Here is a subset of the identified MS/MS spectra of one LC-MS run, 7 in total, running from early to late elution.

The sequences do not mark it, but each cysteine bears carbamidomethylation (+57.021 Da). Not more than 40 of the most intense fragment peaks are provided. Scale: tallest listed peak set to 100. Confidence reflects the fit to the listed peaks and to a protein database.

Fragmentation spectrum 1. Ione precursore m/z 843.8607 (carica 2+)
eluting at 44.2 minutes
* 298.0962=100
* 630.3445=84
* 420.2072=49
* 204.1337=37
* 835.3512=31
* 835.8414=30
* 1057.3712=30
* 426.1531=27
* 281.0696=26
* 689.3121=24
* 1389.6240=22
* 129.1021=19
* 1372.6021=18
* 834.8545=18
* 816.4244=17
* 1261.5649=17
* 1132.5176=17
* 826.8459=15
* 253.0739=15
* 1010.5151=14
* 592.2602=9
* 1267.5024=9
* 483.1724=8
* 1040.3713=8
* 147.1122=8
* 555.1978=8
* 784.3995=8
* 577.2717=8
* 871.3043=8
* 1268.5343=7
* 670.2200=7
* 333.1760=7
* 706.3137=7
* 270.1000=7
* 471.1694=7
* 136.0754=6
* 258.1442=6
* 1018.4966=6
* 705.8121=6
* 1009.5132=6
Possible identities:
1) CHQEDSNWPLSEGK (99%)
Peak annotations:
* 298.0962=100 (b2)
* 630.3445=84 (y6)
* 420.2072=49 (y4)
* 204.1337=37 (y2)
* 835.3512=31 (precursor-NH3++)
* 835.8414=30 (?)
* 1057.3712=30 (b8)
* 426.1531=27 (b3)
* 281.0696=26 (?)
* 689.3121=24 (?)
* 1389.6240=22 (y12)
* 129.1021=19 (y1-H2O)
* 1372.6021=18 (y12-NH3)
* 834.8545=18 (precursor-H2O++)
* 816.4244=17 (y7)
* 1261.5649=17 (y11)
* 1132.5176=17 (y10)
* 826.8459=15 (?)
* 253.0739=15 (?)
* 1010.5151=14 (?)
* 592.2602=9 (?)
* 1267.5024=9 (b10)
* 483.1724=8 (?)
* 1040.3713=8 (?)
* 147.1122=8 (y1)
* 555.1978=8 (b4)
* 784.3995=8 (?)
* 577.2717=8 (?)
* 871.3043=8 (b7)
* 1268.5343=7 (?)
* 670.2200=7 (b5)
* 333.1760=7 (y3)
* 706.3137=7 (?)
* 270.1000=7 (a2)
* 471.1694=7 (?)
* 136.0754=6 (?)
* 258.1442=6 (?)
* 1018.4966=6 (?)
* 705.8121=6 (?)
* 1009.5132=6 (?)

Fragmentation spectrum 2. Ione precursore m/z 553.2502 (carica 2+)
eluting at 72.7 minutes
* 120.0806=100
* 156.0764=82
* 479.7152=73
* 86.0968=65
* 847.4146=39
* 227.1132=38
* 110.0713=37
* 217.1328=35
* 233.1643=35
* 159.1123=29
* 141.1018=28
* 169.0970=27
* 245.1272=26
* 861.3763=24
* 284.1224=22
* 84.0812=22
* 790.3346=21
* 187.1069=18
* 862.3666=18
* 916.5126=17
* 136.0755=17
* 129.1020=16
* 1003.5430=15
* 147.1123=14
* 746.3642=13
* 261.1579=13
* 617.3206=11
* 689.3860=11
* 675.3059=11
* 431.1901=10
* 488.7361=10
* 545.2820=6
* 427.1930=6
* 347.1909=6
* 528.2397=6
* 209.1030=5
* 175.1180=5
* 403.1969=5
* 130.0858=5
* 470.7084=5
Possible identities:
1) FPADFTAEAH (99%)
Peak annotations:
* 120.0806=100 (Imm-F)
* 156.0764=82 (y1)
* 479.7152=73 (y9++)
* 86.0968=65 (?)
* 847.4146=39 (?)
* 227.1132=38 (y2)
* 110.0713=37 (Imm-H)
* 217.1328=35 (a2)
* 233.1643=35 (?)
* 159.1123=29 (?)
* 141.1018=28 (int. PA-CO)
* 169.0970=27 (int. PA)
* 245.1272=26 (b2)
* 861.3763=24 (y8)
* 284.1224=22 (int. PAD)
* 84.0812=22 (?)
* 790.3346=21 (y7)
* 187.1069=18 (?)
* 862.3666=18 (?)
* 916.5126=17 (?)
* 136.0755=17 (?)
* 129.1020=16 (?)
* 1003.5430=15 (?)
* 147.1123=14 (?)
* 746.3642=13 (?)
* 261.1579=13 (?)
* 617.3206=11 (?)
* 689.3860=11 (?)
* 675.3059=11 (y6)
* 431.1901=10 (b4)
* 488.7361=10 (?)
* 545.2820=6 (?)
* 427.1930=6 (y4)
* 347.1909=6 (?)
* 528.2397=6 (y5)
* 209.1030=5 (y2-H2O)
* 175.1180=5 (?)
* 403.1969=5 (a4)
* 130.0858=5 (?)
* 470.7084=5 (y9-H2O++)

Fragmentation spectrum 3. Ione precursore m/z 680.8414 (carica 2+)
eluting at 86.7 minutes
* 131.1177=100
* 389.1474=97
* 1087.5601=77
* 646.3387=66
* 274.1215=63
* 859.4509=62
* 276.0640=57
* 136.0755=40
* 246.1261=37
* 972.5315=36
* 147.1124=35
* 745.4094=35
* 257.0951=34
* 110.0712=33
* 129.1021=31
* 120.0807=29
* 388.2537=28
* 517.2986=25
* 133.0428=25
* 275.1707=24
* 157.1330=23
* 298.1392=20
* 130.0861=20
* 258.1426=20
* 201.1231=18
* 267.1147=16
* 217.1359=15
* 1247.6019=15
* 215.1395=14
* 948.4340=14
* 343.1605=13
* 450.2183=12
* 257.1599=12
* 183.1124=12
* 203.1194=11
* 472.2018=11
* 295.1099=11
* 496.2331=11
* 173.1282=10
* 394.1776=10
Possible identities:
1) LCDLNVEELQK (99%)
Peak annotations:
* 131.1177=100 (?)
* 389.1474=97 (b3)
* 1087.5601=77 (y9)
* 646.3387=66 (y5)
* 274.1215=63 (b2)
* 859.4509=62 (y7)
* 276.0640=57 (int. CD)
* 136.0755=40 (?)
* 246.1261=37 (a2)
* 972.5315=36 (y8)
* 147.1124=35 (y1)
* 745.4094=35 (y6)
* 257.0951=34 (?)
* 110.0712=33 (?)
* 129.1021=31 (y1-H2O)
* 120.0807=29 (?)
* 388.2537=28 (y3)
* 517.2986=25 (y4)
* 133.0428=25 (Imm-C(cam))
* 275.1707=24 (y2)
* 157.1330=23 (?)
* 298.1392=20 (?)
* 130.0861=20 (y1-NH3)
* 258.1426=20 (y2-NH3)
* 201.1231=18 (?)
* 267.1147=16 (?)
* 217.1359=15 (?)
* 1247.6019=15 (y10)
* 215.1395=14 (?)
* 948.4340=14 (?)
* 343.1605=13 (int. DLN)
* 450.2183=12 (?)
* 257.1599=12 (y2-H2O)
* 183.1124=12 (?)
* 203.1194=11 (?)
* 472.2018=11 (int. NVEE)
* 295.1099=11 (?)
* 496.2331=11 (?)
* 173.1282=10 (?)
* 394.1776=10 (?)

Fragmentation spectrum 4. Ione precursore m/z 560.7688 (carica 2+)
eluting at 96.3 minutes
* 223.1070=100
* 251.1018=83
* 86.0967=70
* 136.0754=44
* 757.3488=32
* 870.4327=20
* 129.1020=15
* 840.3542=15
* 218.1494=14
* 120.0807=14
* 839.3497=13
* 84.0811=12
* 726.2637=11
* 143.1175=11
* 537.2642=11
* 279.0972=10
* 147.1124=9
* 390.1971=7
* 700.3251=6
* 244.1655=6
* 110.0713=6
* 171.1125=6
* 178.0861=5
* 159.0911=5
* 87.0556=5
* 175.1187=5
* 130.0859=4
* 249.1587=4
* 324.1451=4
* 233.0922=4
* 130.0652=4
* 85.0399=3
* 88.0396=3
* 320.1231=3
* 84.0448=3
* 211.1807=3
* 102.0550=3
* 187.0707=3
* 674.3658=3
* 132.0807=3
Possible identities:
1) SYLGYFGDAK (99%)
Peak annotations:
* 223.1070=100 (a2)
* 251.1018=83 (b2)
* 86.0967=70 (Imm-L/I)
* 136.0754=44 (Imm-Y)
* 757.3488=32 (y7)
* 870.4327=20 (y8)
* 129.1020=15 (y1-H2O)
* 840.3542=15 (?)
* 218.1494=14 (y2)
* 120.0807=14 (Imm-F)
* 839.3497=13 (?)
* 84.0811=12 (Imm-K-NH3)
* 726.2637=11 (?)
* 143.1175=11 (int. LG-CO)
* 537.2642=11 (y5)
* 279.0972=10 (?)
* 147.1124=9 (y1)
* 390.1971=7 (y4)
* 700.3251=6 (y6)
* 244.1655=6 (?)
* 110.0713=6 (?)
* 171.1125=6 (int. LG)
* 178.0861=5 (?)
* 159.0911=5 (?)
* 87.0556=5 (?)
* 175.1187=5 (?)
* 130.0859=4 (y1-NH3)
* 249.1587=4 (?)
* 324.1451=4 (?)
* 233.0922=4 (b2-H2O)
* 130.0652=4 (?)
* 85.0399=3 (?)
* 88.0396=3 (Imm-D)
* 320.1231=3 (int. FGD)
* 84.0448=3 (?)
* 211.1807=3 (?)
* 102.0550=3 (?)
* 187.0707=3 (int. DA)
* 674.3658=3 (?)
* 132.0807=3 (?)

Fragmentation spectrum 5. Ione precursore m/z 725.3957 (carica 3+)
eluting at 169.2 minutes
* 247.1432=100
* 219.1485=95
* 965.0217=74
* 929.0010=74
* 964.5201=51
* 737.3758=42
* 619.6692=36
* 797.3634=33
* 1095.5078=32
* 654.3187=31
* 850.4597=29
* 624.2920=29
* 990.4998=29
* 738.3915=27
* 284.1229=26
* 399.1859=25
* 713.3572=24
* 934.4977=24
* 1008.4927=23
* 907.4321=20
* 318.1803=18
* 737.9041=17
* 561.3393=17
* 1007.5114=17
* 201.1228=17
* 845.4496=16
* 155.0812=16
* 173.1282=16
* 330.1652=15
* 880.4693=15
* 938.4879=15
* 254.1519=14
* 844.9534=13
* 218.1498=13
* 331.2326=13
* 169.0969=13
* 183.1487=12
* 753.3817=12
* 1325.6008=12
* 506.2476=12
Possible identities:
1) VFAPADVTSEKDVQTALALAK (90%)
Peak annotations:
* 247.1432=100 (b2)
* 219.1485=95 (a2)
* 965.0217=74 (y19++ 13C)
* 929.0010=74 (y18++)
* 964.5201=51 (y19++)
* 737.3758=42 (?)
* 619.6692=36 (y18+++)
* 797.3634=33 (?)
* 1095.5078=32 (?)
* 654.3187=31 (?)
* 850.4597=29 (?)
* 624.2920=29 (?)
* 990.4998=29 (?)
* 738.3915=27 (?)
* 284.1229=26 (int. PAD)
* 399.1859=25 (?)
* 713.3572=24 (?)
* 934.4977=24 (?)
* 1008.4927=23 (?)
* 907.4321=20 (?)
* 318.1803=18 (b3)
* 737.9041=17 (y14++)
* 561.3393=17 (?)
* 1007.5114=17 (?)
* 201.1228=17 (y2-NH3)
* 845.4496=16 (y16++ 13C)
* 155.0812=16 (?)
* 173.1282=16 (?)
* 330.1652=15 (?)
* 880.4693=15 (y17++)
* 938.4879=15 (?)
* 254.1519=14 (?)
* 844.9534=13 (y16++)
* 218.1498=13 (y2)
* 331.2326=13 (y3)
* 169.0969=13 (?)
* 183.1487=12 (?)
* 753.3817=12 (?)
* 1325.6008=12 (?)
* 506.2476=12 (?)

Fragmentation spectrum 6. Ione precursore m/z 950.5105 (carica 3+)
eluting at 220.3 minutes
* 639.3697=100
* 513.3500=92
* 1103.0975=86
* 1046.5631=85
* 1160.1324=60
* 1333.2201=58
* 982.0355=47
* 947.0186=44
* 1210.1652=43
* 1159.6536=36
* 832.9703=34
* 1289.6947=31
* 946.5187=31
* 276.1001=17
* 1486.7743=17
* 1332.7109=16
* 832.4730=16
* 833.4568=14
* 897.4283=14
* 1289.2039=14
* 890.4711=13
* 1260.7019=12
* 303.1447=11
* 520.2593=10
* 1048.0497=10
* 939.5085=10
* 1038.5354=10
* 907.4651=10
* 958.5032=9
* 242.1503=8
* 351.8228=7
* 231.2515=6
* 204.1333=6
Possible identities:
1) NASGTTLLEALDCILPPTRPTDKPLR (90%)
Peak annotations:
* 639.3697=100 (y11++)
* 513.3500=92 (y4)
* 1103.0975=86 (y19++)
* 1046.5631=85 (y18++)
* 1160.1324=60 (?)
* 1333.2201=58 (?)
* 982.0355=47 (y17++)
* 947.0186=44 (y16++ 13C)
* 1210.1652=43 (y21++)
* 1159.6536=36 (y20++)
* 832.9703=34 (?)
* 1289.6947=31 (y23++ 13C)
* 946.5187=31 (y16++)
* 276.1001=17 (?)
* 1486.7743=17 (?)
* 1332.7109=16 (y24++)
* 832.4730=16 (y14++)
* 833.4568=14 (?)
* 897.4283=14 (?)
* 1289.2039=14 (y23++)
* 890.4711=13 (?)
* 1260.7019=12 (y22++)
* 303.1447=11 (?)
* 520.2593=10 (?)
* 1048.0497=10 (?)
* 939.5085=10 (?)
* 1038.5354=10 (?)
* 907.4651=10 (?)
* 958.5032=9 (?)
* 242.1503=8 (?)
* 351.8228=7 (?)
* 231.2515=6 (?)
* 204.1333=6 (?)

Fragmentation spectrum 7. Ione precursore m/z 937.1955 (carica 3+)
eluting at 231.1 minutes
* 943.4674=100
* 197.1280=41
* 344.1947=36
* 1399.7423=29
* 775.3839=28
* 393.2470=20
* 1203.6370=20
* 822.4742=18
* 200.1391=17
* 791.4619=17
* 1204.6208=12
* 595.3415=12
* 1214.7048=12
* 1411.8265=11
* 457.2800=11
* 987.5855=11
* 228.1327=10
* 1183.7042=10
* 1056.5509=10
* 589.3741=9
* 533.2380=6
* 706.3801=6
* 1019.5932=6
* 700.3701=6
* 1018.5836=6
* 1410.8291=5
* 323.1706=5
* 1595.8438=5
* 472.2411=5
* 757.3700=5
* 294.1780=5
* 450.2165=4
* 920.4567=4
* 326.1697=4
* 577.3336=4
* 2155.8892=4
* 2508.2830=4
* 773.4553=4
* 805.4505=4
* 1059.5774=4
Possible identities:
1) NIPVPTTVPVPVPVPVFLPAPLDSSEK (90%)
Peak annotations:
* 943.4674=100 (y9)
* 197.1280=41 (int. PV)
* 344.1947=36 (int. PVF)
* 1399.7423=29 (y13)
* 775.3839=28 (y7)
* 393.2470=20 (int. VPVP)
* 1203.6370=20 (y11)
* 822.4742=18 (b8)
* 200.1391=17 (a2)
* 791.4619=17 (?)
* 1204.6208=12 (?)
* 595.3415=12 (int. PVPTTV)
* 1214.7048=12 (b12)
* 1411.8265=11 (?)
* 457.2800=11 (int. PVFL)
* 987.5855=11 (?)
* 228.1327=10 (b2)
* 1183.7042=10 (?)
* 1056.5509=10 (y10)
* 589.3741=9 (?)
* 533.2380=6 (?)
* 706.3801=6 (b7-NH3)
* 1019.5932=6 (b10 13C)
* 700.3701=6 (y13++)
* 1018.5836=6 (b10)
* 1410.8291=5 (b14)
* 323.1706=5 (?)
* 1595.8438=5 (y15)
* 472.2411=5 (y9++)
* 757.3700=5 (y7-H2O)
* 294.1780=5 (int. PVP)
* 450.2165=4 (y4)
* 920.4567=4 (?)
* 326.1697=4 (int. PLD)
* 577.3336=4 (?)
* 2155.8892=4 (?)
* 2508.2830=4 (?)
* 773.4553=4 (?)
* 805.4505=4 (b8-NH3)
* 1059.5774=4 (?)

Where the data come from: Sample organism: Homo sapiens. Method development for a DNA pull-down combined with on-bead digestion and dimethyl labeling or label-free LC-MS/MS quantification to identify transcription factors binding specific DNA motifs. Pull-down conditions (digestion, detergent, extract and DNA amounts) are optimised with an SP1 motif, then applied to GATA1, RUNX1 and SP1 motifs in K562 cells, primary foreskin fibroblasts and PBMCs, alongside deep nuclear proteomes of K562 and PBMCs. Sample conditions: strain: K562; treatment: none (nuclear proteome); extract: nuclear extract, FASP digest; method: label-free, SAX fractionation; fraction: SAX pH 6. The data were collected using HCD fragmentation.